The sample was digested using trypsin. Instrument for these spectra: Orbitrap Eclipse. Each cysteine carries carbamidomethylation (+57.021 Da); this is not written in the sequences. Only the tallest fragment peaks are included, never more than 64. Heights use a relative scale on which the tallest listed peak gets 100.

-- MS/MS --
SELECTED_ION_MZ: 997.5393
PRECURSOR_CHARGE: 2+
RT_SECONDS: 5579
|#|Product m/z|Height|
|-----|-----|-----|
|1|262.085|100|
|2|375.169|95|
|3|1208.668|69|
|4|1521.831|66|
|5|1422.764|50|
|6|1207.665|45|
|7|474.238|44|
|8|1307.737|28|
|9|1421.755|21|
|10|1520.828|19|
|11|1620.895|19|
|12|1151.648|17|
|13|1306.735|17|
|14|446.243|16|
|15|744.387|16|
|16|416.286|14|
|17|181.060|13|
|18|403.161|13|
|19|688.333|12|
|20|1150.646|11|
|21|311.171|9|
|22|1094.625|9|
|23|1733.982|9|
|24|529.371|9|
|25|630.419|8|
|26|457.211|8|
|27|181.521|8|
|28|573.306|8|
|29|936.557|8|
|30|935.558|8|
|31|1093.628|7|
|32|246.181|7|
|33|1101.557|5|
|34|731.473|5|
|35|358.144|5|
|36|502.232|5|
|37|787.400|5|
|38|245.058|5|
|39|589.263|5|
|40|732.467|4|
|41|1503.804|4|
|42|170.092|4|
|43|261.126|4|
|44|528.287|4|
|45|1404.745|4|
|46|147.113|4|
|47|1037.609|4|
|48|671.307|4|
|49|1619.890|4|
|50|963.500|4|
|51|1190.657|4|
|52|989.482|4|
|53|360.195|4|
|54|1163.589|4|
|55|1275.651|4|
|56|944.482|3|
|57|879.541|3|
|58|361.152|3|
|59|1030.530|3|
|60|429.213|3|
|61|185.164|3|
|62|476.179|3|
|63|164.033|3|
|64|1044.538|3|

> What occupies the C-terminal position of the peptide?
K (lysine).

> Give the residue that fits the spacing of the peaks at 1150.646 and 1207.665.
Observed 57.019, residue mass 57.021, matched to glycine (G).

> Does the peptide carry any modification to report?
Yes, the peptide is modified: oxidation on M2.

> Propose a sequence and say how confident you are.
NM[Oxidation]LVVDVGGGTGFTTLGIVK, 99%

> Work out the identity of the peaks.
- 147.113: y1+
- 245.058: b2-NH3+
- 246.181: y2+
- 261.126: M[Oxidation]L internal
- 262.085: b2+
- 311.171: b3-CH4SO+
- 358.144: b3-NH3+
- 360.195: M[Oxidation]LV internal
- 375.169: b3+
- 416.286: y4+
- 446.243: a4+
- 457.211: b4-NH3+
- 474.238: b4+
- 529.371: y5+
- 573.306: b5+
- 630.419: y6+
- 671.307: b6-NH3+
- 688.333: b6+
- 787.400: b7+
- 935.558: y9+
- 936.557: y9+ 13C
- 1093.628: y11+
- 1094.625: y11+ 13C
- 1150.646: y12+
- 1207.665: y13+
- 1306.735: y14+
- 1404.745: y15-NH3+
- 1421.755: y15+
- 1503.804: y16-NH3+
- 1520.828: y16+
- 1619.890: y17+

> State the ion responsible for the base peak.
The peak at m/z 262.085 is assigned to b2+, which represents the first 2 residues (NM), charge 1+.